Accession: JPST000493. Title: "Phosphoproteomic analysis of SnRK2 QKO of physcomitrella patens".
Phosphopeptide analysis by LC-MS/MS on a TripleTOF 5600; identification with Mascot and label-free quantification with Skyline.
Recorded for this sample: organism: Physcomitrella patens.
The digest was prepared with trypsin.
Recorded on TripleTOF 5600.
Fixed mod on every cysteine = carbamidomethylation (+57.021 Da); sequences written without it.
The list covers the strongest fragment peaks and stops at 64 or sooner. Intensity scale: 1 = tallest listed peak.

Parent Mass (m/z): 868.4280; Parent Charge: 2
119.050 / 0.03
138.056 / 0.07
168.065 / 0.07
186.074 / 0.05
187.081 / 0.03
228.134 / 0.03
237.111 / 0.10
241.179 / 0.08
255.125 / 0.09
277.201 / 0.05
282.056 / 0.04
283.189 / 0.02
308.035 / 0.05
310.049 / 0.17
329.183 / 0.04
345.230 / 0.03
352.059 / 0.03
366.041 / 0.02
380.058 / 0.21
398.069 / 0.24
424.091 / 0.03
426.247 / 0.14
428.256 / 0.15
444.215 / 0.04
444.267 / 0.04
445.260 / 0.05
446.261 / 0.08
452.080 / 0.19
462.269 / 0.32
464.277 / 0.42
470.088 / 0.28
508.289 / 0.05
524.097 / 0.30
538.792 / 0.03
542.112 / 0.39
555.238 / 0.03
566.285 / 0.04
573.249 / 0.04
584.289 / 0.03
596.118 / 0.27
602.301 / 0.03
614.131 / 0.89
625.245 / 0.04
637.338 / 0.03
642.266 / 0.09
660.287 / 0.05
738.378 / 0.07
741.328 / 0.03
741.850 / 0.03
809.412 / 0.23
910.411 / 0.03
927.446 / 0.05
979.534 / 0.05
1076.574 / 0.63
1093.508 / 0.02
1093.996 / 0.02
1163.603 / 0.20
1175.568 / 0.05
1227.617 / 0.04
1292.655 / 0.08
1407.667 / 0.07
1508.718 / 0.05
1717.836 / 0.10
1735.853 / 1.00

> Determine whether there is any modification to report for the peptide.
No, there is none to report.

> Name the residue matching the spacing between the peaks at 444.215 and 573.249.
The difference is 129.034, which corresponds to glutamate (E), residue mass 129.043.

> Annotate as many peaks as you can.
345.230 [y3 +GIR], 508.289 [y4 +Y], 637.338 [y5 +E], 738.378 [y6 +T], 809.412 [y7 +A], 979.534 [y9 +GI], 1076.574 [y10 +P], 538.792 [y10++], 1163.603 [y11 +S], 1292.655 [y12 +E], 1407.667 [y13 +D], 1508.718 [y14 +T], 228.134 [b2 +LN], 329.183 [b3 +T], 444.215 [b4 +D], 573.249 [b5 +E], 660.287 [b6 +S], 927.446 [b9 +PGI], 555.238 [b5-H2O], 642.266 [b6-H2O], 910.411 [b9-NH3], 1735.853 [parent]

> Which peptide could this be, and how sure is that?
LNTDESPGIATEYGIR
Estimated confidence: 99%
Next best: none close

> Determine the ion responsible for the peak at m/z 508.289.
Identity of m/z 508.289: y4 - the last 4 residues (YGIR), charge 1+.